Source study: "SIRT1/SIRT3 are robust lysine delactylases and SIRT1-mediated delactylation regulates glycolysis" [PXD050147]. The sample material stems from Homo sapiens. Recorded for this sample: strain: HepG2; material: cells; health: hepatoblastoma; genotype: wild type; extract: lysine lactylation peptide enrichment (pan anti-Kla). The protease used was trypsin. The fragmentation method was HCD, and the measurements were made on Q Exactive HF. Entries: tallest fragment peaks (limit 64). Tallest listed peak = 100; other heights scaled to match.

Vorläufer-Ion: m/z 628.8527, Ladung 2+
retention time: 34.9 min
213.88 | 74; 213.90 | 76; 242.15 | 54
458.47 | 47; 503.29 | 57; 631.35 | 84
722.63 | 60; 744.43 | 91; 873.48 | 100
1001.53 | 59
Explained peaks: 503.29: y3, 631.35: y4, 744.43: y5, 873.48: y6, 1001.53: y7, 242.15: int. IQ
Putative IDs:
1) AAIQELQQK[Lactyl]R (high, 90%)
Mods: lactylation on K9
Theoretical neutral mass: 1255.6884 Da
Matched intensity: 63%
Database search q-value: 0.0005
Taxon: Homo sapiens
Measured neutral mass: 1255.691 Da
Residues whose order the peaks leave open: A1-I3, Q8-R10